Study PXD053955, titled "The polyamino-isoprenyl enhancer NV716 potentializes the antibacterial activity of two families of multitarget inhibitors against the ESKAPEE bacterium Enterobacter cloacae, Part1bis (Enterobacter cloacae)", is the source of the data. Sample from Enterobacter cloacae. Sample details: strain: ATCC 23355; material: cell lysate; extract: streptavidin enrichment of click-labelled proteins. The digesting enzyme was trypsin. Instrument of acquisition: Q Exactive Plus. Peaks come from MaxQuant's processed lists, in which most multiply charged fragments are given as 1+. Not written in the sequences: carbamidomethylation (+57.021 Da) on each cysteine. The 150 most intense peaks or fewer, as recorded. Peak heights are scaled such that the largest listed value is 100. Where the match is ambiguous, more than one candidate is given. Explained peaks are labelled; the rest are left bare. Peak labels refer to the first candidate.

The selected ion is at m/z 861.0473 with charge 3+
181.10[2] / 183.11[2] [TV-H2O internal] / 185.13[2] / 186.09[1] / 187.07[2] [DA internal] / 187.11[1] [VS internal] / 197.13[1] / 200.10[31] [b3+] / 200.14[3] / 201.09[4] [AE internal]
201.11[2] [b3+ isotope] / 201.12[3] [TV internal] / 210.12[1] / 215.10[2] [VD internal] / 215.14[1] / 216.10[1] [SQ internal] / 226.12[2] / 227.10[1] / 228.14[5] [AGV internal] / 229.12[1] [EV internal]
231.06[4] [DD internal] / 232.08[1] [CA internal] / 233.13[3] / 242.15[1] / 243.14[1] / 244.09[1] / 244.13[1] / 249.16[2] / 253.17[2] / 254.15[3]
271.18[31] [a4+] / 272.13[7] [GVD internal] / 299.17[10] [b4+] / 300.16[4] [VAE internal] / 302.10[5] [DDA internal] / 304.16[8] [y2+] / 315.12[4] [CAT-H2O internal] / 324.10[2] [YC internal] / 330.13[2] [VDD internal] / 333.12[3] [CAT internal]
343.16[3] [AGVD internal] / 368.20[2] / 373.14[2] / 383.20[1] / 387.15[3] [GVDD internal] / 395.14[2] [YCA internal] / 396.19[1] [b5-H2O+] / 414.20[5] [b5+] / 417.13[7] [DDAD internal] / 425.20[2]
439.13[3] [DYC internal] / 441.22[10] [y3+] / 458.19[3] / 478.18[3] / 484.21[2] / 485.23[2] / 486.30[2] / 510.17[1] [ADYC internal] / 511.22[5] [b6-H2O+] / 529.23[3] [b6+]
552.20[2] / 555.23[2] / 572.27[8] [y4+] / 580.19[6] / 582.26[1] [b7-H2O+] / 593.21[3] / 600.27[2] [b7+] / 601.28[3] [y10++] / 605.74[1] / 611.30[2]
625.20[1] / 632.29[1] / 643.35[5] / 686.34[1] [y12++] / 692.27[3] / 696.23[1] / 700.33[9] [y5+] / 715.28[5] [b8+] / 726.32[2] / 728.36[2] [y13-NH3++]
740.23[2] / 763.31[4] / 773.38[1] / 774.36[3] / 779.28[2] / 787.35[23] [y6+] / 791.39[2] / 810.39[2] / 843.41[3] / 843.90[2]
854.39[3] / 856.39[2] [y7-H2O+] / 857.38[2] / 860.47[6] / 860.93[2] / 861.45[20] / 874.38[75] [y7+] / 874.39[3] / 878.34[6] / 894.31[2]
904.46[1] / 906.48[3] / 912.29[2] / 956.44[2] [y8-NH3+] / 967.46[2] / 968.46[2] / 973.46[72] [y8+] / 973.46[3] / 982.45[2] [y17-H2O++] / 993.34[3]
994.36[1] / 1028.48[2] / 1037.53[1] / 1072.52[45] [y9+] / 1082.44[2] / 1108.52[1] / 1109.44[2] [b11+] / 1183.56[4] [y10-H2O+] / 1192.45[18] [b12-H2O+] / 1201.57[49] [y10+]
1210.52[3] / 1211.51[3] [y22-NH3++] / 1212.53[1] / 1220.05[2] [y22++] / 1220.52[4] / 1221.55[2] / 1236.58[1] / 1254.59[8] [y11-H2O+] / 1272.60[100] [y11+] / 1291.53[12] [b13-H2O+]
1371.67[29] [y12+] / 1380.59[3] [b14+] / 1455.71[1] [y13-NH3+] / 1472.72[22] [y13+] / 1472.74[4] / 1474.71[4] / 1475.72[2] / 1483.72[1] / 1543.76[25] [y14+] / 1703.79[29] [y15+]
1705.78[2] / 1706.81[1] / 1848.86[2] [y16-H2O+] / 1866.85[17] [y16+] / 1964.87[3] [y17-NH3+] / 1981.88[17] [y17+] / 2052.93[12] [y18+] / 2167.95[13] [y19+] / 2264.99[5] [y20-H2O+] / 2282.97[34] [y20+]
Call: AAGVDDADYCATVAEVVSSQMHER
Assignment confidence: firm
Molecular formula: C105H165N31O41S2; Monoisotopic mass: 2580.1221 Da; Mass error: -0.8 ppm; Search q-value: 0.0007